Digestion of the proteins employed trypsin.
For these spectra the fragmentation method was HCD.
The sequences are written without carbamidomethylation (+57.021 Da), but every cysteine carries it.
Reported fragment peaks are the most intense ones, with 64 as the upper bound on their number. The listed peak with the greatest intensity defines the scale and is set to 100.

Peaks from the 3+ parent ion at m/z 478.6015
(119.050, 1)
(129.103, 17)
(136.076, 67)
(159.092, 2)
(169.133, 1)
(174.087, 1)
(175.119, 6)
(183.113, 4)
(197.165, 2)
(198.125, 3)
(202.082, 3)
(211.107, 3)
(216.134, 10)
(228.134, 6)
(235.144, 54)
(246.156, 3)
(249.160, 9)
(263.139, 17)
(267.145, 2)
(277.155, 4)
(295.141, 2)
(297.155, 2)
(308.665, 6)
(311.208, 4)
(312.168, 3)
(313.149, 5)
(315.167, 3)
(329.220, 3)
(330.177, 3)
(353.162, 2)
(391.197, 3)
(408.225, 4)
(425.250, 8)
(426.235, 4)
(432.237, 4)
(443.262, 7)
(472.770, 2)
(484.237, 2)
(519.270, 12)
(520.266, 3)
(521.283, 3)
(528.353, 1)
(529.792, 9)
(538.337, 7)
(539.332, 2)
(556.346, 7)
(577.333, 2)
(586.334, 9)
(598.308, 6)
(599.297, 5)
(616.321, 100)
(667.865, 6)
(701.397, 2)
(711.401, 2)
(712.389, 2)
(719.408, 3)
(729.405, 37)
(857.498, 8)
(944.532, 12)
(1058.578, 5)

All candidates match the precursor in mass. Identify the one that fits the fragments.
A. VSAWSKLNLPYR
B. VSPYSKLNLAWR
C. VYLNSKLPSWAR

C: VYLNSKLPSWAR. Compare the matched b and y ions: 3 for A, 3 for B and 15 for C.

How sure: very high
Identified fragments: 136.076 [imm(Y)]; 159.092 [imm(W)]; 174.087 [internal NS-CO]; 175.119 [y1]; 198.125 [internal SK-H2O]; 202.082 [internal NS]; 216.134 [internal SK]; 228.134 [internal LN]; 235.144 [a2]; 246.156 [y2]; 249.160 [internal YL-CO]; 263.139 [b2]; 277.155 [internal YL]; 297.155 [internal LNS-H2O]; 308.665 [y5(2+)]; 311.208 [internal SKL-H2O]; 312.168 [internal NSK-H2O]; 315.167 [internal LNS]; 329.220 [internal SKL]; 330.177 [internal NSK]; 391.197 [internal YLN]; 432.237 [y3]; 443.262 [internal LNSK]; 472.770 [y8(2+)]; 519.270 [y4]; 521.283 [y9-NH3(2+)]; 529.792 [y9(2+)]; 577.333 [y10-H2O(2+)]; 586.334 [y10(2+)]; 598.308 [y5-H2O]; 599.297 [y5-NH3]; 616.321 [y5]; 667.865 [y11(2+)]; 711.401 [y6-H2O]; 729.405 [y6]; 857.498 [y7]; 944.532 [y8]; 1058.578 [y9]